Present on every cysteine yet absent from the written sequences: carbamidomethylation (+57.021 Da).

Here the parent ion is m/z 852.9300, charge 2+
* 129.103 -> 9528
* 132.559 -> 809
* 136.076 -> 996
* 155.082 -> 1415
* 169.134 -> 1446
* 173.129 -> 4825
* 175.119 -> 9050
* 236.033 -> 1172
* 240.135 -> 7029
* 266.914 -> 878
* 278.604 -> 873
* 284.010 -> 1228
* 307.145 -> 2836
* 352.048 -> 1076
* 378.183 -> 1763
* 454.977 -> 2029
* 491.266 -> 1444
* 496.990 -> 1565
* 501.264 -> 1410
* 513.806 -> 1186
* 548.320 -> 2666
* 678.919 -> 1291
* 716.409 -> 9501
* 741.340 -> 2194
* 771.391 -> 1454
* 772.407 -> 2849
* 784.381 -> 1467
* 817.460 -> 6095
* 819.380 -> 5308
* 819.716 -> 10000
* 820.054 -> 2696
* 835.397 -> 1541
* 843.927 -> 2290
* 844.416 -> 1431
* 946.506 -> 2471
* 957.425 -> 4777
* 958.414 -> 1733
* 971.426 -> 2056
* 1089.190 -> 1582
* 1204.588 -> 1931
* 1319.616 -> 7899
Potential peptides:
1) EKKDEEETPAPIYR, high
Modified residues: none | Mass error: +5.2 ppm | Cleavages seen: 7 of 13 | From protein: E3 ubiquitin-protein ligase HERC2 (HERC2, O95714) | Organism: Homo sapiens | Measured neutral mass: 1703.845 Da
Ions assigned:
* 129.103 -> 9528 none
* 132.559 -> 809 none
* 136.076 -> 996 imm. Y
* 155.082 -> 1415 none
* 169.134 -> 1446 none
* 173.129 -> 4825 none
* 175.119 -> 9050 y1
* 236.033 -> 1172 none
* 240.135 -> 7029 b2-18
* 266.914 -> 878 none
* 278.604 -> 873 none
* 284.010 -> 1228 none
* 307.145 -> 2836 none
* 352.048 -> 1076 none
* 378.183 -> 1763 none
* 454.977 -> 2029 none
* 491.266 -> 1444 none
* 496.990 -> 1565 none
* 501.264 -> 1410 b4
* 513.806 -> 1186 none
* 548.320 -> 2666 y4
* 678.919 -> 1291 none
* 716.409 -> 9501 y6
* 741.340 -> 2194 b6-18
* 771.391 -> 1454 none
* 772.407 -> 2849 none
* 784.381 -> 1467 none
* 817.460 -> 6095 y7
* 819.380 -> 5308 none
* 819.716 -> 10000 none
* 820.054 -> 2696 none
* 835.397 -> 1541 none
* 843.927 -> 2290 precursor-18^2+
* 844.416 -> 1431 precursor-17^2+
* 946.506 -> 2471 y8
* 957.425 -> 4777 none
* 958.414 -> 1733 none
* 971.426 -> 2056 b8-18
* 1089.190 -> 1582 none
* 1204.588 -> 1931 y10
* 1319.616 -> 7899 y11

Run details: Species of origin: Homo sapiens. Conditions of this sample: strain: HEK293T; material: cells; method: Q Exactive, data-dependent MS/MS. The enzyme used for digestion was trypsin. These are HCD spectra.